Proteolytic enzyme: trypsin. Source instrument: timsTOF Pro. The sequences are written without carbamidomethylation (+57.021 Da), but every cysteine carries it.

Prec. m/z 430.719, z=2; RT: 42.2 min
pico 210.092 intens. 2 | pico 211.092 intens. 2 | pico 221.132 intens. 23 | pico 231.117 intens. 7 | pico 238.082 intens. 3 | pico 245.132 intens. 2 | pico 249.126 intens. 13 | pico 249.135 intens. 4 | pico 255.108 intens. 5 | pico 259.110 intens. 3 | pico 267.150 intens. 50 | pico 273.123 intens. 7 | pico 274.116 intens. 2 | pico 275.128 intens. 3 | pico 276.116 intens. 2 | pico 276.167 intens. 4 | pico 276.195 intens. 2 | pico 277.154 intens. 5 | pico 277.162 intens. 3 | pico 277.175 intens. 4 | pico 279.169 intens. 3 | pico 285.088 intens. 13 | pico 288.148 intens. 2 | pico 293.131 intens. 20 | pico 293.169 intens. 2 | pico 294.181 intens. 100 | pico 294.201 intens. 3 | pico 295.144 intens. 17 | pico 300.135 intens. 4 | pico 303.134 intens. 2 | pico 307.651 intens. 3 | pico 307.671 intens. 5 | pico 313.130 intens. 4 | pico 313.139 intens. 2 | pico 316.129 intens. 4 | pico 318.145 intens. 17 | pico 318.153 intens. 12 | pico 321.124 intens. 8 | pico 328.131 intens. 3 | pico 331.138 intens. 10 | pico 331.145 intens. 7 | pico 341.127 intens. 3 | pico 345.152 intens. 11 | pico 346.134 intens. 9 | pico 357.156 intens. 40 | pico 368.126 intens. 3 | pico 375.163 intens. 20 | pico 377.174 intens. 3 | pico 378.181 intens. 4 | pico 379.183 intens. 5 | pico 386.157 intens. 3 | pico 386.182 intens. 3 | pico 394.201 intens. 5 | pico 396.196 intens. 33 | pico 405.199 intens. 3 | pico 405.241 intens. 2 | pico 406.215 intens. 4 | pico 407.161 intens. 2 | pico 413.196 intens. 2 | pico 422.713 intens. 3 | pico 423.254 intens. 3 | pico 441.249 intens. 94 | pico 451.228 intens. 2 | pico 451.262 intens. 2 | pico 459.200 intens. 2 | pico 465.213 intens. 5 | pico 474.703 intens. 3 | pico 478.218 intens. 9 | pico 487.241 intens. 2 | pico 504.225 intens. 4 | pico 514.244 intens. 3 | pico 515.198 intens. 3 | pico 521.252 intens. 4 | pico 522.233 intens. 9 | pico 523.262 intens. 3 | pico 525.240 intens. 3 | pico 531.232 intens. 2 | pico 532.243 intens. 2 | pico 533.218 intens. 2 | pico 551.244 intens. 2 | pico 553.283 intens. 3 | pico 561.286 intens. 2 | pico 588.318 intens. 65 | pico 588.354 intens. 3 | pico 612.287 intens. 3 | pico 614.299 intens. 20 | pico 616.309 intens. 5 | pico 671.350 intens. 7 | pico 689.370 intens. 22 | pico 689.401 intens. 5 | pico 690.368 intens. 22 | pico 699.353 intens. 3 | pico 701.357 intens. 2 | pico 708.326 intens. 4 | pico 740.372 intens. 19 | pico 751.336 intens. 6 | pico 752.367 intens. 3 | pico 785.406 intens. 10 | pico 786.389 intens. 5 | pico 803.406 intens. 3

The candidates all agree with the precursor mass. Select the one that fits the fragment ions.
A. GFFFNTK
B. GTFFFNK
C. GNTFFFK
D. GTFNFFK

Answer C: GNTFFFK. Looking at matched b and y ions, we get 1 for A, 1 for B, 6 for C and 3 for D.

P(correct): 95%
Labelled peaks: y2+ (294.18), y3+ (441.25), y4+ (588.32), y5+ (689.37), y6-H2O+ (785.41), b3+ (273.12), y5-H2O+ (671.35), b3-H2O+ (255.11), y2-NH3+ (277.15), y6-NH3+ (786.39), y6+ (803.41)